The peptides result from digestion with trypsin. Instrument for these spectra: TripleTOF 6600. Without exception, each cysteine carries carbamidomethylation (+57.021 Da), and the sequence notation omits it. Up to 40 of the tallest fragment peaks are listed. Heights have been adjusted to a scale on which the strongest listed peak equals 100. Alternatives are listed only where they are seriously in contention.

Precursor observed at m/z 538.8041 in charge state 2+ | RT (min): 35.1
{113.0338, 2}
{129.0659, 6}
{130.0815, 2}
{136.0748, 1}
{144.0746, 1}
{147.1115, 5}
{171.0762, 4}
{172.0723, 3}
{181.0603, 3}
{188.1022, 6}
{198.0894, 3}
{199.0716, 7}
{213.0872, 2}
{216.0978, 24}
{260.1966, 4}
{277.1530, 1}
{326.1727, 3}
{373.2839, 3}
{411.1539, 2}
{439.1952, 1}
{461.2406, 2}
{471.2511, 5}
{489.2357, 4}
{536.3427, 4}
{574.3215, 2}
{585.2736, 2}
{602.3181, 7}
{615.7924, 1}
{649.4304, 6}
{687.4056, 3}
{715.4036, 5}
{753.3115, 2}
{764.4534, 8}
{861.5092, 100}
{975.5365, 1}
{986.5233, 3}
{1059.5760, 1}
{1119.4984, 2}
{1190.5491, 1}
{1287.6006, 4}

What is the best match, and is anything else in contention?
TNPDLYLLK - 99%

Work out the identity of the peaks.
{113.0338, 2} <n/a>
{129.0659, 6} <n/a>
{130.0815, 2} <n/a>
{136.0748, 1} <imm(Y)>
{144.0746, 1} <n/a>
{147.1115, 5} <y1>
{171.0762, 4} <n/a>
{172.0723, 3} <n/a>
{181.0603, 3} <n/a>
{188.1022, 6} <a2>
{198.0894, 3} <b2-H2O>
{199.0716, 7} <b2-NH3>
{213.0872, 2} <int. PD>
{216.0978, 24} <b2>
{260.1966, 4} <y2>
{277.1530, 1} <int. LY>
{326.1727, 3} <int. PDL>
{373.2839, 3} <y3>
{411.1539, 2} <b4-NH3>
{439.1952, 1} <n/a>
{461.2406, 2} <n/a>
{471.2511, 5} <n/a>
{489.2357, 4} <int. PDLY>
{536.3427, 4} <y4>
{574.3215, 2} <n/a>
{585.2736, 2} <n/a>
{602.3181, 7} <int. PDLYL>
{615.7924, 1} <n/a>
{649.4304, 6} <y5>
{687.4056, 3} <n/a>
{715.4036, 5} <int. PDLYLL>
{753.3115, 2} <n/a>
{764.4534, 8} <y6>
{861.5092, 100} <y7>
{975.5365, 1} <y8>
{986.5233, 3} <n/a>
{1059.5760, 1} <n/a>
{1119.4984, 2} <n/a>
{1190.5491, 1} <n/a>
{1287.6006, 4} <n/a>

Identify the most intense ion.
Ion y7 is the peak at m/z 861.5092: the last 7 residues (PDLYLLK), charge 1+.

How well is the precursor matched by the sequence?
Calc. m/z 538.8030, error +2.1 ppm.

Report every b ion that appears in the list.
b2.

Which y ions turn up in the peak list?
y1, y2, y3, y4, y5, y6, y7 and y8.